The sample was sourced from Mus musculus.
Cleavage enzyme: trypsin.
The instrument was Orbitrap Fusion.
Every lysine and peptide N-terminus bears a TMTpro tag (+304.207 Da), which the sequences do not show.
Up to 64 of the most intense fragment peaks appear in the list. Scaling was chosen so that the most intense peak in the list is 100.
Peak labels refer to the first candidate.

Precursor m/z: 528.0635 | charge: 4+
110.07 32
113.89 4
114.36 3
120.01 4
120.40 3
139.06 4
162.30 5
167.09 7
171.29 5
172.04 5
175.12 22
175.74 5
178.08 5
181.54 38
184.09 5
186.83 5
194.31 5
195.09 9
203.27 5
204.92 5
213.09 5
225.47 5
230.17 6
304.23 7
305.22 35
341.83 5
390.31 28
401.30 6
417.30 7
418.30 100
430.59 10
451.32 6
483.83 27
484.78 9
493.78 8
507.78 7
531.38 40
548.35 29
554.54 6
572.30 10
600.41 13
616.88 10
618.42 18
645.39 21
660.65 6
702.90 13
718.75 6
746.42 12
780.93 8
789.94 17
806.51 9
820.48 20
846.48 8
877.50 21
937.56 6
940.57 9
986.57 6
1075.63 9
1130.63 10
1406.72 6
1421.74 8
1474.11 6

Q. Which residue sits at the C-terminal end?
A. The residue is arginine (R).

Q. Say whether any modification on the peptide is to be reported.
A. No, none to report.

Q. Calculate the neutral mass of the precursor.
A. Result 2108.225 Da; calc: (m/z − 1.00728) × 4.

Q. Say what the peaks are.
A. 175.12 y1+ | 483.83 y5++ | 548.35 y6++ | 616.88 y7++ | 645.39 y8++ | 430.59 y8+++ | 702.90 y9++ | 746.42 y10++ | 789.94 y11++ | 846.48 y12++ | 418.30 b1+ | 531.38 b2+ | 618.42 b3+ | 820.48 b5+ | 877.50 b6+ | 507.78 b7++ | 572.30 b8++ | 780.93 y11-H2O++ | 600.41 b3-H2O+ | 390.31 a1+ | 167.09 int(GH-CO) | 195.09 int(GH) | 110.07 Imm-H | 305.22 cleaved tag

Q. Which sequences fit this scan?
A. LISSDGHEFIVKR
Match probability: 0.99

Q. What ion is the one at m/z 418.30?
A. The peak at m/z 418.30 is assigned to b1+, which represents the first residue (L), charge 1+.

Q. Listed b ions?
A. b1, b2, b3, b5, b6, b7 and b8.

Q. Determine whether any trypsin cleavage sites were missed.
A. Missed cleavages: 1; C-terminal to K12.

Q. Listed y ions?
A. y1, y5, y6, y7, y8, y9, y10, y11 and y12.